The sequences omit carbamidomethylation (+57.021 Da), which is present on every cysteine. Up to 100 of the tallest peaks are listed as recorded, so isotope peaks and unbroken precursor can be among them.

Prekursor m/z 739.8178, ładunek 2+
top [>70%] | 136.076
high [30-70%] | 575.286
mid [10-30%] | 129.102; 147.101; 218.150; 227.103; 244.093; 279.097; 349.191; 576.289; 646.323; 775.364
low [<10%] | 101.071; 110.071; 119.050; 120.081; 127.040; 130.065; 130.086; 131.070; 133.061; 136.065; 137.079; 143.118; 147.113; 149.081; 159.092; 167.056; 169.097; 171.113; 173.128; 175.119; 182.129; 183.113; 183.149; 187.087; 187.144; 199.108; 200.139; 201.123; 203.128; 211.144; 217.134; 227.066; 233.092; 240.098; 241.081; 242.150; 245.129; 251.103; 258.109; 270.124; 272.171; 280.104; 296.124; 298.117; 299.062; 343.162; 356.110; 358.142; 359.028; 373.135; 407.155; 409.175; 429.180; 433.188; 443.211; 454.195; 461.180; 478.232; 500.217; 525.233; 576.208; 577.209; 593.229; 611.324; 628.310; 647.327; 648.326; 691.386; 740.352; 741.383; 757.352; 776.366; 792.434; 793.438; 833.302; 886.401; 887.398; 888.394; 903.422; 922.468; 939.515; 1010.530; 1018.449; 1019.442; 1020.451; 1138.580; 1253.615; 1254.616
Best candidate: (-17.03)-QWYDQEAPEMAK
Probability: 0.99
Chemical formula: C66H91N15O22S; Mass error: +1.8 ppm; Backbone bonds with an ion: 10 of 11; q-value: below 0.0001; Precursor neutral mass: 1477.621 Da; Order not fixed by the main ion series: Q1-W2
Peak identities:
ion	m/z
Y immonium	136.076
y5	575.286
y6	646.323
internal YD	279.097
y3	349.191
y2	218.150
internal DQ	244.093
y1-H2O	129.102
y5 isotope	576.289
y7	775.364
internal PE	227.103
y1	147.113
y9	1018.449
b2	298.117
internal PEM	358.142
y8-NH3	886.401
Q immonium	101.071
internal APEM	429.180
b3	461.180
internal YDQ	407.155
y6 isotope	647.327
y2-H2O	200.139
a2	270.124
internal QE	258.109
Y immonium isotope	137.079
b4	576.208
a3	433.188
b6	833.302
y2-NH3	201.123
b2-H2O	280.104
y7-H2O	757.352
internal YD-CO	251.103
y1-NH3	130.086
y7 isotope	776.366
internal DQE	373.135
y6-H2O	628.310
y8-NH3 isotope	887.398
W immonium	159.092
internal AP	169.097
y8	903.422
y4	478.232
b4 isotope	577.209
internal PE-CO	199.108
y8-NH3 2nd isotope	888.394
y8-H2O++	443.211
y6 2nd isotope	648.326
internal QE-H2O	240.098

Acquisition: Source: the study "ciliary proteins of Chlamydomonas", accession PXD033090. The sample was prepared from Chlamydomonas reinhardtii. Digestion of the proteins employed trypsin. Instrument: Q Exactive HF, HCD.